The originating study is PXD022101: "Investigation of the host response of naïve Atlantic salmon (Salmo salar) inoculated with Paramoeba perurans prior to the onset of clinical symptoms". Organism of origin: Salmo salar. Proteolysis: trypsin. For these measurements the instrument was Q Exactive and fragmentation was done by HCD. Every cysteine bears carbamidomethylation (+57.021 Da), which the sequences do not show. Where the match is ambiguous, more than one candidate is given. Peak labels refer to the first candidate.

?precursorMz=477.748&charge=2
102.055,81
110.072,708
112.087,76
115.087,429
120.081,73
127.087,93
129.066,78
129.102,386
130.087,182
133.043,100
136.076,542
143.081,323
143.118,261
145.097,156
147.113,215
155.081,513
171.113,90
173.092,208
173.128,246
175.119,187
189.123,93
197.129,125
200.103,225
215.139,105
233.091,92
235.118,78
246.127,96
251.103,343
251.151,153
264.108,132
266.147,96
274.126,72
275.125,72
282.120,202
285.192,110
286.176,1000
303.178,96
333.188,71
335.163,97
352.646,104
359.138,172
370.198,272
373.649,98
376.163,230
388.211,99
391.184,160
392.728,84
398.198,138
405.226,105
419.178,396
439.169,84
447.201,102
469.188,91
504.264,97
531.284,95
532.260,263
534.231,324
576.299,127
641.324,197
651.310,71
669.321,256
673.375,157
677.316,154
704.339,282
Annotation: y2 +GI 189.12, y3 +P 286.18, y6 +HIH 673.38, b3 +SGH 282.12, b4 +H 419.18, b5 +I 532.26, b6 +H 669.32, b6++ 335.16, y2-H2O 171.11, y4-H2O 405.23, b3-H2O 264.11, b6-H2O 651.31, a4 391.18, a5 504.26, a6 641.32, int HHI 388.21, immonium H 110.07
Match: SGHHIHPGI
Probability correct: 0.98
Chemical formula: C42H63N15O11; Explained intensity: 33%; Order taken from the database: S1-H3, G8-I9